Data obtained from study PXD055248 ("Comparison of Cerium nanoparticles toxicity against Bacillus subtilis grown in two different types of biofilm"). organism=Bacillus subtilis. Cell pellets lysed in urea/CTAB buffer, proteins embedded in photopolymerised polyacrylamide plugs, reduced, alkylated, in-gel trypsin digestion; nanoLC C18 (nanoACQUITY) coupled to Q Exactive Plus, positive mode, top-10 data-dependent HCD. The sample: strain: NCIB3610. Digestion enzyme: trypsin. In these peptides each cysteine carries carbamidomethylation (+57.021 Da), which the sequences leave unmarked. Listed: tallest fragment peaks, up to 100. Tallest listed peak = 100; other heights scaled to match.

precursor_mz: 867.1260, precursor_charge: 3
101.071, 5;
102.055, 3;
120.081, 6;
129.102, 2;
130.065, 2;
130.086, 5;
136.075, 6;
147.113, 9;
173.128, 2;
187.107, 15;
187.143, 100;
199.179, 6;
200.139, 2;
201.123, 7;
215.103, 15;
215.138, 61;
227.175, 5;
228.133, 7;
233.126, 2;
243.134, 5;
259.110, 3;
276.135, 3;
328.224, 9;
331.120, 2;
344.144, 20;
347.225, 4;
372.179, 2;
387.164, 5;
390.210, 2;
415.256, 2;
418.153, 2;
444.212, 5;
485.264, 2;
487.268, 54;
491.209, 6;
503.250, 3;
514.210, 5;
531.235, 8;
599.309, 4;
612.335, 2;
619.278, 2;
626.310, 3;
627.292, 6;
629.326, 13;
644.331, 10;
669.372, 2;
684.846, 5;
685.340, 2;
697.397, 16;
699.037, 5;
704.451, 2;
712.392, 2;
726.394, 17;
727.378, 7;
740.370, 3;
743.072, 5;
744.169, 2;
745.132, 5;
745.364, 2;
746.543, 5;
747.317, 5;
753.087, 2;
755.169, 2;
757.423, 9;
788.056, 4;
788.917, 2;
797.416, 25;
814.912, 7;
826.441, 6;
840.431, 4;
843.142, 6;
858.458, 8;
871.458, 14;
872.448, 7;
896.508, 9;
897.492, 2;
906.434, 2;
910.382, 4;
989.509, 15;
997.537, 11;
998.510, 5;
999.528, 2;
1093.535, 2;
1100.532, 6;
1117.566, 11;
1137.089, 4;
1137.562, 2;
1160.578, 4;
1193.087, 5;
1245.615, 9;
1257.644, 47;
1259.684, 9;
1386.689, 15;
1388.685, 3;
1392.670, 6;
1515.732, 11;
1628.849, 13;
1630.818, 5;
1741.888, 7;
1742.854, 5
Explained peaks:
  187.14 a2
  215.14 b2
  1257.64 y12
  797.42 y8
  726.39 y7
  1386.69 y13
  871.46 y16^2
  1628.85 y15
  629.33 y12^2
  1515.73 y14
  997.54 y10
  896.51 y9
  328.22 b3
  147.11 y1
  858.46 b8
  1741.89 y16
  201.12 int. LS
  814.91 y15^2
  228.13 int. NI
  136.08 immonium Y
  491.21 int. EPYT
  199.18 int. IL-28
  227.18 int. IL
  130.09 y1-17
  684.85 y13-18^2
  101.07 immonium Q
  243.13 int. LE
  1160.58 y11
  840.43 b8-18
  347.23 y3
  102.06 immonium E
  200.14 int. NI-28
  745.36 b7
  685.34 y13-17^2
  669.37 y6
  390.21 y8-18^2
  331.12 int. SEN
  129.10 y1-18
  418.15 int. SSEN
  173.13 int. LS-28
  612.34 y5
  415.26 b4
ID: TILSSENIILEEPYTVAGGHQSIK (confidence 0.99)
Mods: none
Formula: C115H187N29O39
Calculated mass: 2598.3541 Da
Precursor error: +0.8 ppm
Matched intensity: 56%
Backbone bonds with an ion: 18 of 23
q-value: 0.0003
Protein match: Putative phage-related protein YobO (yobO, O34433)
Residues: 594-617
Protein's organism: Bacillus subtilis